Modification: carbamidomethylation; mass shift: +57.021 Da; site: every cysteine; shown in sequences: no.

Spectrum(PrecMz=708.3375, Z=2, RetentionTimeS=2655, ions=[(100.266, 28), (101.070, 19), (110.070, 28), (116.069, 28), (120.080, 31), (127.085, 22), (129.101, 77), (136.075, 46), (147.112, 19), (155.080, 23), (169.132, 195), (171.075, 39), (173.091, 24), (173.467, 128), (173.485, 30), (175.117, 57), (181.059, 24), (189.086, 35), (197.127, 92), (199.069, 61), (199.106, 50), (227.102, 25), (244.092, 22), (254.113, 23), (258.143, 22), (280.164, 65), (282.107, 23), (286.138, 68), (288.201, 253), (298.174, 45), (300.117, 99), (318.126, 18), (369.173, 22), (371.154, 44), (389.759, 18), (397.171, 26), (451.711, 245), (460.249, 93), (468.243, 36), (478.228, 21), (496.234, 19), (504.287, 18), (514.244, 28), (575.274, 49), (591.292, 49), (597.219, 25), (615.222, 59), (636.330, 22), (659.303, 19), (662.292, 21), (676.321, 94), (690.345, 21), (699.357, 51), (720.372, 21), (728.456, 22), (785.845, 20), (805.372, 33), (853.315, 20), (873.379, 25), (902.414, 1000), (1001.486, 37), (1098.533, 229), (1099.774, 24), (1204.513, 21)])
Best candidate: ESTPVPETN(+0.98)GDIR (confidence 0.99)
Modified residues: deamidation on N9; Formula: C58H94N16O25; Precursor mass error: +2.0 ppm; Share of listed intensity explained: 72%; Backbone bonds with an ion: 8 of 12; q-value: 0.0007; Residues the ladder does not order: E1-T3, P6-E7, G10-D11
Marked peaks: 169.132 -> internal PV-CO, 175.117 -> y1+, 189.086 -> a2+, 197.127 -> internal PV, 199.069 -> b2-H2O+, 199.106 -> internal TP, 227.102 -> internal PE, 280.164 -> internal TPV-H2O, 286.138 -> internal STP, 288.201 -> y2+, 298.174 -> internal TPV, 300.117 -> b3-H2O+, 318.126 -> b3+, 397.171 -> b4-H2O+, 451.711 -> y8++, 460.249 -> y4+, 496.234 -> b5-H2O+, 514.244 -> b5+, 575.274 -> y5+, 591.292 -> y11-H2O++, 615.222 -> internal PETN(+0.98)GD, 676.321 -> y6+, 902.414 -> y8+, 1001.486 -> y9+, 1098.533 -> y10+

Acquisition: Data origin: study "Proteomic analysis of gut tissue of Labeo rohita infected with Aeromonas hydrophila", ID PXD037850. Species sampled: Labeo rohita. Sample conditions: material: intestine tissue; treatment: vehicle (PBS injection); time: 48 hours post infection. Digestion was done with trypsin. Run on Orbitrap Fusion, fragmented with HCD.